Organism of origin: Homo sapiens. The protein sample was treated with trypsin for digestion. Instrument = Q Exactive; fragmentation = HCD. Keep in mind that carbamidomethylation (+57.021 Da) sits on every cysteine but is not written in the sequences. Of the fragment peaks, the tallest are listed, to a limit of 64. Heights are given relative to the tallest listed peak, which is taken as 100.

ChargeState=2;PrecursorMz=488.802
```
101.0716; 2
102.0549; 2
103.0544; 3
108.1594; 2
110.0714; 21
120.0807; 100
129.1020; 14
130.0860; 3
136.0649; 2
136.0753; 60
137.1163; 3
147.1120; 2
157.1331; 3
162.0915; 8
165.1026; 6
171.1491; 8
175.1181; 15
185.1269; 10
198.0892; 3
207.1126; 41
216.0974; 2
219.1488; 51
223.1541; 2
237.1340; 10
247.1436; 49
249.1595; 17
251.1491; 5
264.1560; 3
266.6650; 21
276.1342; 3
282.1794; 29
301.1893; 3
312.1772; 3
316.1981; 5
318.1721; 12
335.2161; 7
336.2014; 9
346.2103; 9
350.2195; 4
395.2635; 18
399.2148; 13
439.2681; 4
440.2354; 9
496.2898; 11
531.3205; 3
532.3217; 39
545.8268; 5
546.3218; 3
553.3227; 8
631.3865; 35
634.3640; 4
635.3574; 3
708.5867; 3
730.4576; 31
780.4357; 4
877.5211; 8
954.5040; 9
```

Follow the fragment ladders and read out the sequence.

The precursor has m/z 488.802 and charge 2+, which gives a neutral mass of 975.589 Da.

y ladder from the C-terminus, baseline water + proton = 19.018:
y1 185.1269: +166.1091 = R(+10.01)
y2 282.1794: +97.0525 = P
y3 395.2635: +113.0841 = L/I
y4 532.3217: +137.0582 = H
y5 631.3865: +99.0648 = V
y6 730.4576: +99.0711 = V
y7 877.5211: +147.0635 = F
Between the last y ion and the whole peptide (MH+): 99.08 = V

From the N-terminus, the b series, with one proton (1.007) as its origin:
b2 247.1436: +246.1363 = a gap consistent with F + V
b3 346.2103: +99.0667 = V

Record: peptide VFVVHIPR[Label:13C(6)15N(4)], matched; mass 975.589 Da, calculated. Note that the steps do not separate L from I.

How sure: 99%
Peak identities: 110.07 = H immonium; 120.08 = F immonium; 185.13 = y(1); 219.15 = a(2); 223.15 = internal HI-CO; 237.13 = internal VH; 247.14 = b(2); 251.15 = internal HI; 266.67 = y(4) 2+; 282.18 = y(2); 316.20 = y(5) 2+; 336.20 = internal VVH; 346.21 = b(3); 350.22 = internal VHI; 395.26 = y(3); 439.27 = y(7) 2+; 532.32 = y(4); 631.39 = y(5); 730.46 = y(6); 877.52 = y(7)